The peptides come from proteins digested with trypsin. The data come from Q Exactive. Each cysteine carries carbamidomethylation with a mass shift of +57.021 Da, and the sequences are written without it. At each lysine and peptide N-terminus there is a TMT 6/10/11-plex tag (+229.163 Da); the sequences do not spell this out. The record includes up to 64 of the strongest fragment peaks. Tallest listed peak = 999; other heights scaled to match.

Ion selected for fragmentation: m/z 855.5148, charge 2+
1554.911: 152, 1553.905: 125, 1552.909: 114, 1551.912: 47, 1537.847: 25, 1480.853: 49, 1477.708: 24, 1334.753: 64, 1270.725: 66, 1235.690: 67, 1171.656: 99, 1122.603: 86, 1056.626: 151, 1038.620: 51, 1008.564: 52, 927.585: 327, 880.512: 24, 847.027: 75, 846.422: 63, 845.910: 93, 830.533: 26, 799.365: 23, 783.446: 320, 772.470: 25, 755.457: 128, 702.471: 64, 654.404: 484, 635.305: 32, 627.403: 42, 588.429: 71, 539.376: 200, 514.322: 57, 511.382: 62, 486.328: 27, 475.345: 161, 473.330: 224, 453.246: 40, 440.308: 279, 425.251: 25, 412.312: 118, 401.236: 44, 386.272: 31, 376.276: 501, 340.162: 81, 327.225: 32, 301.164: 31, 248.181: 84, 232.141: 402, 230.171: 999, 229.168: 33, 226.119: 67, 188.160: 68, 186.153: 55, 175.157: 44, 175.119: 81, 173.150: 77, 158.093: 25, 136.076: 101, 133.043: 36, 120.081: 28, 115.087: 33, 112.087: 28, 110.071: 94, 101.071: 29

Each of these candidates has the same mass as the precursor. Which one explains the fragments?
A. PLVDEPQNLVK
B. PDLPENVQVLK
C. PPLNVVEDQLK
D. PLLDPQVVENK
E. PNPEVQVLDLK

A, that is, PLVDEPQNLVK. How many b and y ions does each candidate match? 18 for A, 5 for B, 3 for C, 5 for D and 3 for E.

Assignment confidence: very strong, 99%
Identified fragments: 230.171 [tag ion] | 376.276 [y1] | 654.404 [b4] | 927.585 [y6] | 783.446 [b5] | 440.308 [b2] | 539.376 [b3] | 475.345 [y2] | 1056.626 [y7] | 755.457 [a5] | 412.312 [a2] | 1171.656 [y8] | 1122.603 [b8] | 340.162 [PQN internal] | 588.429 [y3] | 226.119 [PQ internal] | 1235.690 [b9] | 1270.725 [y9] | 1334.753 [b10] | 702.471 [y4] | 511.382 [a3] | 1008.564 [b7] | 1038.620 [y7-H2O] | 453.246 [PQNL internal] | 327.225 [b1] | 101.071 [Imm-Q] | 830.533 [y5]